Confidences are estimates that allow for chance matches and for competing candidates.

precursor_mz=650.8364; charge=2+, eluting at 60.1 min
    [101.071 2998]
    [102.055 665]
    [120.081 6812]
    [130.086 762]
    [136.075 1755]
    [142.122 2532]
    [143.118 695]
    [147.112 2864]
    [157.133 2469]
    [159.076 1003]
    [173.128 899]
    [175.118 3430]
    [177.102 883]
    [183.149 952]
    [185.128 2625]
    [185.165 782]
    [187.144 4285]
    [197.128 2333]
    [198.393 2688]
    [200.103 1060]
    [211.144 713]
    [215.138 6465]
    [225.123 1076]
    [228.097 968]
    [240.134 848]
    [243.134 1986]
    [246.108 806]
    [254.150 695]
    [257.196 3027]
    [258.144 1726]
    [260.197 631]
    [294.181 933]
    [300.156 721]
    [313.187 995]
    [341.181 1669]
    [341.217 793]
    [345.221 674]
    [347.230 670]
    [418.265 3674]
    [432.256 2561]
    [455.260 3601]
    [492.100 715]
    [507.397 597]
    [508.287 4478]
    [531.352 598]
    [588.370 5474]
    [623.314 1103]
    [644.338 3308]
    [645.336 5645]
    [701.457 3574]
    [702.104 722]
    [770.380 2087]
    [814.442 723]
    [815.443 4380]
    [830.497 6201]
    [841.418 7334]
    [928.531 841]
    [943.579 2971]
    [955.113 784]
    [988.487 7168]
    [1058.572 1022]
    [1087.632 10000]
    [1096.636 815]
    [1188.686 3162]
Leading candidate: IAQFAFDYAVR
Posterior probability: 99%
Next best: n/a
Modified residues: none
Calculated monoisotopic mass: 1299.6612 Da
Precursor mass error: -2.2 ppm
Cleavages seen: 8 of 10
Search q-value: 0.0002
Source protein: Isocitrate dehydrogenase [NAD] subunit, mitochondrial (G4V5Y0)
Position in protein: 210-220
Residues the ladder does not order: I1-A2, A9-V10
Fragment annotation:
    [101.071 2998] "Imm-Q"
    [102.055 665] "?"
    [120.081 6812] "Imm-F"
    [130.086 762] "?"
    [136.075 1755] "Imm-Y"
    [142.122 2532] "?"
    [143.118 695] "?"
    [147.112 2864] "?"
    [157.133 2469] "a(2)"
    [159.076 1003] "?"
    [173.128 899] "?"
    [175.118 3430] "y(1)"
    [177.102 883] "?"
    [183.149 952] "?"
    [185.128 2625] "b(2)"
    [185.165 782] "?"
    [187.144 4285] "?"
    [197.128 2333] "?"
    [198.393 2688] "?"
    [200.103 1060] "?"
    [211.144 713] "?"
    [215.138 6465] "?"
    [225.123 1076] "?"
    [228.097 968] "?"
    [240.134 848] "?"
    [243.134 1986] "?"
    [246.108 806] "?"
    [254.150 695] "?"
    [257.196 3027] "?"
    [258.144 1726] "?"
    [260.197 631] "?"
    [294.181 933] "?"
    [300.156 721] "?"
    [313.187 995] "b(3)"
    [341.181 1669] "?"
    [341.217 793] "?"
    [345.221 674] "y(3)"
    [347.230 670] "?"
    [418.265 3674] "?"
    [432.256 2561] "?"
    [455.260 3601] "?"
    [492.100 715] "?"
    [507.397 597] "?"
    [508.287 4478] "y(4)"
    [531.352 598] "?"
    [588.370 5474] "?"
    [623.314 1103] "y(5)"
    [644.338 3308] "?"
    [645.336 5645] "?"
    [701.457 3574] "?"
    [702.104 722] "?"
    [770.380 2087] "y(6)"
    [814.442 723] "?"
    [815.443 4380] "?"
    [830.497 6201] "?"
    [841.418 7334] "y(7)"
    [928.531 841] "?"
    [943.579 2971] "?"
    [955.113 784] "?"
    [988.487 7168] "y(8)"
    [1058.572 1022] "?"
    [1087.632 10000] "?"
    [1096.636 815] "?"
    [1188.686 3162] "?"
Probable second peptide in the scan: ITGSLELGIASLK (2+, m/z 651.39): 147.11: y(1) | 215.14: b(2) | 260.20: y(2) | 347.23: y(3) | 418.27: y(4) | 531.35: y(5) | 588.37: y(6) | 701.46: y(7) | 830.50: y(8) | 943.58: y(9) | 1087.63: y(11) | 1188.69: y(12)

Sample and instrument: Material from Schistosoma mansoni was analysed. Reanalysis of shotgun proteomics data from dissected esophageal fragments of adult Schistosoma mansoni worms, aimed at characterising esophageal gland proteins (such as MEG proteins) as potential vaccine antigens. The original design compared esophageal fragments with the posterior male body as a reference proteome. Recorded for this sample: material: esophageal fragment of adult worm; time: adult, 45 days after mouse infection. Cleaved with trypsin. Data acquired on Q Exactive HF.